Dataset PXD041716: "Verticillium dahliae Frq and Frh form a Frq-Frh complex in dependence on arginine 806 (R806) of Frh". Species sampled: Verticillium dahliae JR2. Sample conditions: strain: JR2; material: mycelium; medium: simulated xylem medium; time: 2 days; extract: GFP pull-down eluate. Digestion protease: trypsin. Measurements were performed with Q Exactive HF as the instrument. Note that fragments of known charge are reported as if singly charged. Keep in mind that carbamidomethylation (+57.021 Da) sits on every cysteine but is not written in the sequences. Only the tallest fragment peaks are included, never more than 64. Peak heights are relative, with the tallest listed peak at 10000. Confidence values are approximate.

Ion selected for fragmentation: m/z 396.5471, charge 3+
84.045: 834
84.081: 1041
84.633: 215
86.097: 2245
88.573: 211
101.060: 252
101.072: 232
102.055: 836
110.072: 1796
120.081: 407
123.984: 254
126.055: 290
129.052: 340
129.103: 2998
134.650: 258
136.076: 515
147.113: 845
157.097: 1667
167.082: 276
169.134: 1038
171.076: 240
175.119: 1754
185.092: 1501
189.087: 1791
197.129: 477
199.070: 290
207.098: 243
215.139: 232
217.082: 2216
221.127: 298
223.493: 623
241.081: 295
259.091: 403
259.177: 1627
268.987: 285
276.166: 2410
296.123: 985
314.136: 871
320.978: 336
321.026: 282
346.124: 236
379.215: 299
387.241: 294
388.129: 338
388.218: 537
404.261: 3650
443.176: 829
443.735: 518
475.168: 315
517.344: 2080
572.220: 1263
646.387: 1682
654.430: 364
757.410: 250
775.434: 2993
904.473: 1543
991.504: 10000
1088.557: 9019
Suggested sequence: VPSEEEIKTR
Match confidence: confident, 99%
Modifications: none
Calculated monoisotopic mass: 1186.6194 Da
Mass error: +0.1 ppm
Bond coverage: 9 of 9
Source protein: 5-methyltetrahydropteroyltriglutamate--homocysteine S-methyltransferase (BJF96_g7492, A0A2J8FR33)
Position in protein: 709-718
Protein's organism: Verticillium dahliae
Stretches of unproven order: none
Marked peaks: imm E-H2O 84.05, imm K-NH3 84.08, imm L/I 86.10, imm E 102.06, int PS-CO 157.10, int PS-H2O 167.08, a2 169.13, y1 175.12, int PS 185.09, int SE-CO 189.09, b2 197.13, int SE-H2O 199.07, int SE 217.08, int EE-H2O 241.08, int EE 259.09, y4 2+ 259.18, y2 276.17, int PSE-H2O 296.12, int PSE 314.14, int SEE 346.12, y6-H2O 2+ 379.22, y6 2+ 388.22, y3 404.26, int PSEE 443.18, y7-H2O 2+ 443.74, int SEEE 475.17, y4 517.34, int PSEEE 572.22, y5 646.39, y6 775.43, y7 904.47, y8 991.50, y9 1088.56